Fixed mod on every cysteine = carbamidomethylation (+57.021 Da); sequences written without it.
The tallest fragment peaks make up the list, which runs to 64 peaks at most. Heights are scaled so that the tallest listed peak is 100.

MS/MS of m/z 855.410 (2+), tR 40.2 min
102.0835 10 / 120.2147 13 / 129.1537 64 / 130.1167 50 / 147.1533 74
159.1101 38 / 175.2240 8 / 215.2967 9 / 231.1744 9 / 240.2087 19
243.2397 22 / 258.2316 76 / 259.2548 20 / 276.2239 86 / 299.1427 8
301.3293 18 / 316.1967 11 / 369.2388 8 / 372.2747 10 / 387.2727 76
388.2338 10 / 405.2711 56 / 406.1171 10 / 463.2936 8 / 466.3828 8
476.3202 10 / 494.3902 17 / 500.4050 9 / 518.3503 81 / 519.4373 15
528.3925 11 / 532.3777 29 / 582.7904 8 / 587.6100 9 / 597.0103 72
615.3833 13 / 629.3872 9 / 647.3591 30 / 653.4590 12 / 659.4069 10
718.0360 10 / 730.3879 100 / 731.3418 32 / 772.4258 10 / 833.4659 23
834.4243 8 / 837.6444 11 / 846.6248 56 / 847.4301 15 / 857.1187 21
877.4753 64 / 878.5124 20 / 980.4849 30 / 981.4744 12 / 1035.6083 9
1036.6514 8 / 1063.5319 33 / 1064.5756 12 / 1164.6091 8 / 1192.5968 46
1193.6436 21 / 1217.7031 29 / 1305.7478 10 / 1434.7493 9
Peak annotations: y7 at 980.4849
Best match: SGRNLSDFWEIEEK (0.60)

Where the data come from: Recorded for this sample: run type: standard. Spectra were acquired by HCD fragmentation. The sample consists of synthetic peptides.